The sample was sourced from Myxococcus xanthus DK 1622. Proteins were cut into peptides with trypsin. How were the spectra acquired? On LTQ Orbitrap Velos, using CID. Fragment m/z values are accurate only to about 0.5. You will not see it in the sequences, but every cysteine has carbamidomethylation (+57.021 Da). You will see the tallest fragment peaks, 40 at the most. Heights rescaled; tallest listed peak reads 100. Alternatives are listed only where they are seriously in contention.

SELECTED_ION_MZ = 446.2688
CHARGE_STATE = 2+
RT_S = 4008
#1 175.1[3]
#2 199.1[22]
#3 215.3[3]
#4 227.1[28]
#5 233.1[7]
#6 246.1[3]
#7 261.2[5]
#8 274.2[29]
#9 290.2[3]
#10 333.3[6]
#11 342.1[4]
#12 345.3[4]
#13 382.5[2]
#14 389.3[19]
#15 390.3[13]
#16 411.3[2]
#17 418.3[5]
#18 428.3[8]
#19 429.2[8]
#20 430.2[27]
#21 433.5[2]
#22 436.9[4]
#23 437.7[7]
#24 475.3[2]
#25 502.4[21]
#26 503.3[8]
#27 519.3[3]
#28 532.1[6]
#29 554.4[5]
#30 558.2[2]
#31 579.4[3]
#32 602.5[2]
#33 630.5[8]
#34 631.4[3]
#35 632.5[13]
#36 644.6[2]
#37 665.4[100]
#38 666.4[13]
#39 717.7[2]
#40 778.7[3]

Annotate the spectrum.
175.1 = y1, 199.1 = a2, 227.1 = b2, 290.2 = y2, 333.3 = y5^2, 389.3 = y3, 390.3 = b3, 475.3 = a4, 502.4 = y4, 602.5 = b5, 665.4 = y5, 666.4 = y5 isotope

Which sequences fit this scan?
LLYLVDR
Confidence: 0.99

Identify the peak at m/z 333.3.
The peak at m/z 333.3 is the ion y5^2, which here means the last 5 residues (YLVDR), charge 2+.

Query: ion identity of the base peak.
m/z 665.4 corresponds to y5, i.e. the last 5 residues (YLVDR), charge 1+.

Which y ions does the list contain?
y1, y2, y3, y4 and y5.